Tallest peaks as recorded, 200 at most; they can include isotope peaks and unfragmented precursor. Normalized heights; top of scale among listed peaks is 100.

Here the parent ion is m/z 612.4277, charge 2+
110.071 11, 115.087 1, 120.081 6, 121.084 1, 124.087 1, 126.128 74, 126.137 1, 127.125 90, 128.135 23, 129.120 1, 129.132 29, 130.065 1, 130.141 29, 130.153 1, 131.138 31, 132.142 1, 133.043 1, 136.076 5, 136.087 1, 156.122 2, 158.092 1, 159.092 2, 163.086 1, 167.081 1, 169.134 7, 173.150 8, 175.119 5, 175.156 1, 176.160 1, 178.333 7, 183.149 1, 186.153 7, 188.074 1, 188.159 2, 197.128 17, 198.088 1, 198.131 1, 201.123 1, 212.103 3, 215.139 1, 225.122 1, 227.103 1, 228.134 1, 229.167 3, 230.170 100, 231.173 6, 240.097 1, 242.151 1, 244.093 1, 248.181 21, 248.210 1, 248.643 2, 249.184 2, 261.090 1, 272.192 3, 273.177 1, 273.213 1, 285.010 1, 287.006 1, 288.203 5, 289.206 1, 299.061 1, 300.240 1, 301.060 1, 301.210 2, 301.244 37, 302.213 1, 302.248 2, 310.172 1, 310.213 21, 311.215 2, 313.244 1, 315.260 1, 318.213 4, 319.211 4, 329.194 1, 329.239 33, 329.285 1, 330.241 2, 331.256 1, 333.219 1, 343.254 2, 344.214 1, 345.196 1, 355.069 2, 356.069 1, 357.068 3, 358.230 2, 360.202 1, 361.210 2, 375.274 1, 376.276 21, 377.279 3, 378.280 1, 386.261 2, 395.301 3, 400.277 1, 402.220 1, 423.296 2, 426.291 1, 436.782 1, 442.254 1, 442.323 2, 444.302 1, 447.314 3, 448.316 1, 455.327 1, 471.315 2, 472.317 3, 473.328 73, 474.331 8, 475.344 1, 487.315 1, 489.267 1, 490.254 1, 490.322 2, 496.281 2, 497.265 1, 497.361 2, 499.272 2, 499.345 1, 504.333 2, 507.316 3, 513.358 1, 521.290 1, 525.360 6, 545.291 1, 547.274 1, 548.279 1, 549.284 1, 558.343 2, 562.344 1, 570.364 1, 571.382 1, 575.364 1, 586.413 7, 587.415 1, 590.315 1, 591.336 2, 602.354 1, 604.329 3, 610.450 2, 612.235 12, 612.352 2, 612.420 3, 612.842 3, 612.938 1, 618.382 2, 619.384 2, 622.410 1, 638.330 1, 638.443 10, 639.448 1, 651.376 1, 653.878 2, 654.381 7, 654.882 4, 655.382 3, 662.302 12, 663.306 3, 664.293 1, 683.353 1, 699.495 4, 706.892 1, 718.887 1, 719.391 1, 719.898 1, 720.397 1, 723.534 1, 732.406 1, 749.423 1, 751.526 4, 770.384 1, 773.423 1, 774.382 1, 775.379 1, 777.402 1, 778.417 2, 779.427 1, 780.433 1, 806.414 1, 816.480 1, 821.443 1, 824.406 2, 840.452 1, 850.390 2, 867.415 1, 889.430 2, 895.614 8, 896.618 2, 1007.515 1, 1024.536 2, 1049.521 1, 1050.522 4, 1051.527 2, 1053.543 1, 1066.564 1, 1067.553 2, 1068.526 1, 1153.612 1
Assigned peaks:
y_1 +K(+229.16)	376.276
y_2 +P	473.328
y_3 +I	586.413
y_4 +L	699.495
y_6 +PV	895.614
b_1 +(+229.16)-V	329.239
b_2 +P	426.291
b_3 +V	525.360
b_4 +L	638.443
b_5 +I	751.526
a_1	301.244
a_3	497.361
a_4	610.450
a_5	723.534
internal-PVL	310.213
internal-PVLI	423.296
cleaved tag	230.170
reporter	126.128
reporter	126.137
reporter	127.125
reporter	128.135
reporter	129.132
reporter	130.141
reporter	131.138
reporter M+1	132.142
cleaved tag M+1	231.173
a_1 M+1	302.248
internal-PVL M+1	311.215
b_1 M+1	330.241
y_1 M+1	377.279
y_1 M+2	378.280
y_2 M+1	474.331
y_3 M+1	587.415
b_4 M+1	639.448
y_6 M+1	896.618
Possible identities:
1. (+229.16)-VPVLIPK(+229.16), very high
Formula: C54[13C]8H108N10[15N]2O12 | Monoisotopic mass: 1222.8419 Da | Precursor mass error: -0.8 ppm | Cleavages seen: 6 of 6 | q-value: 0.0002 | Protein: Titin (TTN, Q8WZ42) | Order taken from the database: none

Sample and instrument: The specimen is from Homo sapiens. The study screens proteins in lower extremity arteries from patients with type 2 diabetes and from non-diabetic controls to find therapeutic targets for diabetic vascular complications. Three diabetic and three control artery samples, obtained at amputation, were labelled with a 6-plex TMT and measured together in repeated injections. Conditions of this sample: material: lower extremity artery. Digestion protease: trypsin. How were the spectra acquired? On TripleTOF 5600, using HCD.